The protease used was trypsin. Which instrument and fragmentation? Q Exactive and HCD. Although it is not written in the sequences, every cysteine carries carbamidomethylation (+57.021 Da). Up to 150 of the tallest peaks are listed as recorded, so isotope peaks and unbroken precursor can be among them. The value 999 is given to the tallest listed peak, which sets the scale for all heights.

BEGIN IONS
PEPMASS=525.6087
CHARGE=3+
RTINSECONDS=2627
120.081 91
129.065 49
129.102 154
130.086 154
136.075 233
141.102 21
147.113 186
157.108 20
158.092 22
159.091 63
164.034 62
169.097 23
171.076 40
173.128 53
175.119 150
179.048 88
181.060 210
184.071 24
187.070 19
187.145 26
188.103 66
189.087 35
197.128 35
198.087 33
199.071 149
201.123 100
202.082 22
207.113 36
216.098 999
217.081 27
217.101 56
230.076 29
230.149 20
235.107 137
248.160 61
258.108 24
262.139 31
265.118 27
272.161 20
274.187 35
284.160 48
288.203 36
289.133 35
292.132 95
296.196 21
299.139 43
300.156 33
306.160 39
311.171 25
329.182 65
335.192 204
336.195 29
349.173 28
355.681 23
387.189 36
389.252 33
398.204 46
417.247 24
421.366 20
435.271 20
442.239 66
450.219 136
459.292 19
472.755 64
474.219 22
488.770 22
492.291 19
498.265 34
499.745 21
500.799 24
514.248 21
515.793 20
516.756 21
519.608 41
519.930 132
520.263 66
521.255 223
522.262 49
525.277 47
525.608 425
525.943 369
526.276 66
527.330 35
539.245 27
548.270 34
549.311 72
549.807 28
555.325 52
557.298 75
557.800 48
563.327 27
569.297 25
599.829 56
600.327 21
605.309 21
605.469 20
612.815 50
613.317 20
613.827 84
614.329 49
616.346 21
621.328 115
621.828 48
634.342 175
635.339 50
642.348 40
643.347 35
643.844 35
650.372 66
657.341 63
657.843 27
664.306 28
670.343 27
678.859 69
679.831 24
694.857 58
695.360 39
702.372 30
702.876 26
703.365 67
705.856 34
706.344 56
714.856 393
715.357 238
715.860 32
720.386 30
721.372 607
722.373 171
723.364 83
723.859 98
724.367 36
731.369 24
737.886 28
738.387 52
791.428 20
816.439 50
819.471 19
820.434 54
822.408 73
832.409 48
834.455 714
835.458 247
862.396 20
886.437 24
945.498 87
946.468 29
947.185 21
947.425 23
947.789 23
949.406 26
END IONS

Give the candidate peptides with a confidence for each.
RVEGISALRDESDK (99%)

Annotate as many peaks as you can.
b2-NH3^2 = 120.081, y1-H2O = 129.102, y1-NH3 = 130.086, y1 = 147.113, y2 = 262.139, y3 = 349.173, b4 = 442.239, prec-H2O^3 = 519.608, prec-NH3^3 = 519.930, prec-NH3^3+i = 520.263, prec^3 = 525.608, prec^3+i = 525.943, prec^3+2i = 526.276, a5 = 527.330, b10^2 = 549.311, b10^2+i = 549.807, b5 = 555.325, b11-NH3^2 = 605.309, b11^2 = 613.827, b11^2+i = 614.329, b6 = 642.348, b12^2 = 657.341, b12^2+i = 657.843, b13-H2O^2 = 705.856, b13-NH3^2 = 706.344, b13^2 = 714.856
Probable co-eluting peptide: SQLSLADSTK, 2+, precursor 525.28. Ions: b2 = 216.098, y2 = 248.160, b3 = 329.182, y3 = 335.192, y4 = 450.219, y5 = 521.255, y6 = 634.342, b7 = 715.357, y7 = 721.372, y8 = 834.455